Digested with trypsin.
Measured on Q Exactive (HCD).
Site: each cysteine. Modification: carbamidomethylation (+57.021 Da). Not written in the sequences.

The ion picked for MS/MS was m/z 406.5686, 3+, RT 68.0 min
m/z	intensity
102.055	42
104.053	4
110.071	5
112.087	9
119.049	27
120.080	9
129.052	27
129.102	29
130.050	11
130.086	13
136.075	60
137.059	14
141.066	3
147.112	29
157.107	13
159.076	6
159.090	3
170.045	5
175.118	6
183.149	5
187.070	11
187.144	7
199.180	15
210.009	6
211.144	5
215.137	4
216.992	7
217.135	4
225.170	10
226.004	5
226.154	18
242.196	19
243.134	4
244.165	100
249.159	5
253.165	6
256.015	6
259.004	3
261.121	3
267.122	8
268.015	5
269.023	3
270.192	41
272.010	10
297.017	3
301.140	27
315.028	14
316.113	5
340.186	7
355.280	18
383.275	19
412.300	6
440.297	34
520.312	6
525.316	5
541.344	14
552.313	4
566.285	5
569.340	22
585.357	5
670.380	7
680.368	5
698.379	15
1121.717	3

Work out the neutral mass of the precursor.
Applying (m/z − 1.00728) × 3 yields 1216.684 Da.

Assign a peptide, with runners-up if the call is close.
* RLLGEELYPK | 0.99

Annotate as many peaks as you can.
147.112,y1
244.165,y2
520.312,y4
270.192,b2
383.275,b3
440.297,b4
569.340,b5
698.379,b6
129.102,y1-H2O
130.086,y1-NH3
226.154,y2-H2O
253.165,b2-NH3
552.313,b5-NH3
680.368,b6-H2O
242.196,a2
355.280,a3
412.300,a4
541.344,a5
159.076,internal GE-CO
187.070,internal GE
215.137,internal EL-CO
243.134,internal EL
261.121,internal YP
316.113,internal GEE
102.055,imm E
112.087,imm R-NH3
136.075,imm Y

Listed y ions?
y1, y2 and y4.

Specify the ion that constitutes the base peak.
Identity of m/z 244.165: y2 - the last 2 residues (PK), charge 1+.